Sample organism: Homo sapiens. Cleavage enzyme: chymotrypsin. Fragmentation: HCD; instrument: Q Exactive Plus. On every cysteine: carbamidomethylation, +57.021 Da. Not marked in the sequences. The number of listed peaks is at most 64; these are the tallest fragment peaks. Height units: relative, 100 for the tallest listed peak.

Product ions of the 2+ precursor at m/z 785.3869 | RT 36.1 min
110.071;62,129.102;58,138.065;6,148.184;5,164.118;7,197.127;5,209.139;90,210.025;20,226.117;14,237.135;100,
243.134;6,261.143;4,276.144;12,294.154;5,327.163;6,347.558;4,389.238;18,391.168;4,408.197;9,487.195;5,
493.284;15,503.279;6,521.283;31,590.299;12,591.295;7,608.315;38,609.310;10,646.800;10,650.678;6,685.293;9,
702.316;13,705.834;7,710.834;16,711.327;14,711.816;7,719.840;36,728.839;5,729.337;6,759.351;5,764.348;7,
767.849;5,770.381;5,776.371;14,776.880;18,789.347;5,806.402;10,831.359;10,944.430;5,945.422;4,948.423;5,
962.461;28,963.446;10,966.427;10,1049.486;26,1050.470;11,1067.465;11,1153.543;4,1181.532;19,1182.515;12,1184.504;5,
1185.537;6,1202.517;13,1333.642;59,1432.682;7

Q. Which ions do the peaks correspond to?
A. y2 +EL = 261.143, y3 +K = 389.238, y4 +N = 503.279, y6 +CT = 764.348, y8 +PT = 962.461, y9 +S = 1049.486, y12 +GNI = 1333.642, y13 +V = 1432.682, b2 +HV = 237.135, b3 +G = 294.154, b4 +N = 408.197, b5 +I = 521.283, b6 +S = 608.315, b8 +PT = 806.402, b9 +C = 966.427, b11 +TN = 1181.532, b13²⁺ +KE = 719.840, y2-H2O = 243.134, y8-NH3 = 945.422, b3-H2O = 276.144, b4-NH3 = 391.168, b6-H2O = 590.299, b6-NH3 = 591.295, b9-H2O = 948.423, b10-NH3 = 1050.470, b12-NH3²⁺ = 646.800, b13-H2O²⁺ = 710.834, b13-NH3²⁺ = 711.327, a2 = 209.139, a5 = 493.284, a11 = 1153.543, parent-H2O²⁺ = 776.371, parent-NH3²⁺ = 776.880, internal PTCTNK = 702.316, H immonium = 110.071

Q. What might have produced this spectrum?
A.
  HVGNISPTCTNKEL | secure

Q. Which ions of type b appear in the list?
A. b2, b3, b4, b5, b6, b8, b9, b11 and b13.

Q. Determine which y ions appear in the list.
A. y2, y3, y4, y6, y8, y9, y12 and y13.

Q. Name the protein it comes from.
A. RNA-binding protein 4 (RBM4, Q9BWF3), residues 81 to 94.